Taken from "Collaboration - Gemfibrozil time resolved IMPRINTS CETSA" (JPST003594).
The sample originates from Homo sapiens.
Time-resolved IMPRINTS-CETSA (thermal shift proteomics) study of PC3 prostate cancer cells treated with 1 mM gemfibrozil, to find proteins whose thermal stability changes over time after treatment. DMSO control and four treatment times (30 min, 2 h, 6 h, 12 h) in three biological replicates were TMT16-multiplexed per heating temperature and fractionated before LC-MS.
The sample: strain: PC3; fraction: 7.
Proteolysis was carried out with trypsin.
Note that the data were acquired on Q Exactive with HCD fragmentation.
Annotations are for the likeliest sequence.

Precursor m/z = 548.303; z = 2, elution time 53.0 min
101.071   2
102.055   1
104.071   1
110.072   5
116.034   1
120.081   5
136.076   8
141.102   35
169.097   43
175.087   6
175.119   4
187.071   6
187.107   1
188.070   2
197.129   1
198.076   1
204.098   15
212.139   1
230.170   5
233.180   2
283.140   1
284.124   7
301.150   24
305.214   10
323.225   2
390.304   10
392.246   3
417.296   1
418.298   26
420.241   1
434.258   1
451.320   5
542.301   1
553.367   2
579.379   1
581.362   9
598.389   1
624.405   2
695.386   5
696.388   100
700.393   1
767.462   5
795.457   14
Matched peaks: y2 +AN (204.098), y3 +P (301.150), b1 +(tmtpro)-L (418.298), b2 +Y (581.362), b3 +D (696.388), b4 +V (795.457), y1-NH3 (116.034), y2-NH3 (187.071), y3-H2O (283.140), y3-NH3 (284.124), a1 (390.304), a2 (553.367), a4 (767.462), int PA-CO (141.102), int PA (169.097), int VP (197.129), imm(Y) (136.076), tag ion (305.214)
Possible sequences: {"(tmtpro)-LYDVPAN": "95%"}
Molecular formula: C44[13C]7H79N9[15N]2O15
Calculated monoisotopic mass: 1094.5933 Da
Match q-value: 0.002
Protein match: Mitotic checkpoint protein BUB3 (BUB3, O43684)
Position in protein: 41-47
Taxon: Homo sapiens
Measured neutral mass: 1094.591 Da